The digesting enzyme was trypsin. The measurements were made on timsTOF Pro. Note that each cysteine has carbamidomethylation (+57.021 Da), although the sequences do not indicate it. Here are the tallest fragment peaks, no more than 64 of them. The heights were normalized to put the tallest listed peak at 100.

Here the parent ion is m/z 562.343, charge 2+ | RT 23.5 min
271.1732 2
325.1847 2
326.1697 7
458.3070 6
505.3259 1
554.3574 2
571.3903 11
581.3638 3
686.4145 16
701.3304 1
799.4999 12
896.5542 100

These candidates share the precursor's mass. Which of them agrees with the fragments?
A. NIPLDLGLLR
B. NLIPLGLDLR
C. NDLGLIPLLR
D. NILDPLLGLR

Answer A: NIPLDLGLLR. Compare the matched b and y ions: 7 for A, 3 for B, 1 for C and 4 for D.

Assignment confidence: secure, 99%
Matched peaks: y4 458.3070, y5 571.3903, y6 686.4145, y7 799.4999, y8 896.5542, y9²⁺ 505.3259, b3 325.1847, y2-NH3 271.1732, y5-NH3 554.3574, internal PLD 326.1697